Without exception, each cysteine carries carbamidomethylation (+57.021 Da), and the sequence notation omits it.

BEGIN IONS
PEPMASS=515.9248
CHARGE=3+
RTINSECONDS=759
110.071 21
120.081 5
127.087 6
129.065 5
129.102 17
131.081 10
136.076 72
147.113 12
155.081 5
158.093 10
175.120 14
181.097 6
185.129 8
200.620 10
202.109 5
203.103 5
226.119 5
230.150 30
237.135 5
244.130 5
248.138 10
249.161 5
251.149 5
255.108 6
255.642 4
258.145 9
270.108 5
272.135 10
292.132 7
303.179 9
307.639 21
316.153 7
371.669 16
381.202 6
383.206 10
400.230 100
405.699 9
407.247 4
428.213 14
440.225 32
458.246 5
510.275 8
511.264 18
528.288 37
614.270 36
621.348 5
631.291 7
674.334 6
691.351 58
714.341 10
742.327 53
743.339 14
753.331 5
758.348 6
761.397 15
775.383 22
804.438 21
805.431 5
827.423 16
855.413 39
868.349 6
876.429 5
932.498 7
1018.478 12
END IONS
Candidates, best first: unassigned
Precursor neutral mass: 1544.753 Da

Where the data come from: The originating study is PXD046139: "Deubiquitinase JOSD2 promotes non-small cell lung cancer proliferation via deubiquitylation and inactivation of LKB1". The sample was prepared from Homo sapiens. 293FT/293T cells expressing JOSD2-HA or JOSD2-SBP (or vector); NP40/RIPA lysis; HA-bead or streptavidin pull-down; on-bead trypsin digestion; LC-MS/MS on a Q Exactive Plus. Sample details: material: cell lysate affinity pull-down. The digesting enzyme was trypsin. Fragmentation: HCD; instrument: Q Exactive Plus.